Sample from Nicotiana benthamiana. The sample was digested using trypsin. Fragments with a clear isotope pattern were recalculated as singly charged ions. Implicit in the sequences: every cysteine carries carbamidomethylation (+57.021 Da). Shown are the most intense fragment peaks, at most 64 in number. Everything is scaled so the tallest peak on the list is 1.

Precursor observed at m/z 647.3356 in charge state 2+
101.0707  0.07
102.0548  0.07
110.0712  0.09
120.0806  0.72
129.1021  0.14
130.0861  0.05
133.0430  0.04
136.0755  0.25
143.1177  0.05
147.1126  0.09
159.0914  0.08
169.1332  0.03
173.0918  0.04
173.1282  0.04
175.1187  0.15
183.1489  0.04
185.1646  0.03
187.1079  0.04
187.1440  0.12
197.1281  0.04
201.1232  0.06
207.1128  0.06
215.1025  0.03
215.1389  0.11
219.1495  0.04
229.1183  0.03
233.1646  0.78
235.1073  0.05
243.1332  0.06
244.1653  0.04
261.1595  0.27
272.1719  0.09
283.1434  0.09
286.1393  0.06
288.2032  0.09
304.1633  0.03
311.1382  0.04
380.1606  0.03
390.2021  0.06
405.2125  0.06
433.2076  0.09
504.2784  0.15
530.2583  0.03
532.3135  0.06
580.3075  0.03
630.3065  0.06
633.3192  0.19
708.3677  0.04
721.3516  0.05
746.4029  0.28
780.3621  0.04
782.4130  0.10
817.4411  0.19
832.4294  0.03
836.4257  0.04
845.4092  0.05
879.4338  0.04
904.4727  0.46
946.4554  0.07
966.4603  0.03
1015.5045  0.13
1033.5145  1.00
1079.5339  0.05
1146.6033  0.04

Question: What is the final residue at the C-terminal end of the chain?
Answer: Arginine (R)

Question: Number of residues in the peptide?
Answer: Length: 11 residues.

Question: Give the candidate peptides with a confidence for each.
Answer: {"FIESALESELR": "very high, 99%"}

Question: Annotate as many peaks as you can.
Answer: immonium E 102.0548; immonium F 120.0806; y1 175.1187; int IE-CO 215.1389; a2 233.1646; int IE 243.1332; b2 261.1595; y2 288.2032; b3 390.2021; y4 504.2784; b5-H2O 530.2583; y5 633.3192; y6 746.4029; y7 817.4411; y8 904.4727; y9-H2O 1015.5045; y9 1033.5145; y10 1146.6033

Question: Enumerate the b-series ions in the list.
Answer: b2 and b3.

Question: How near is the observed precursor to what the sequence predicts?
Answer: The calculated m/z equals 647.3379; accordingly, the error equals -3.5 ppm.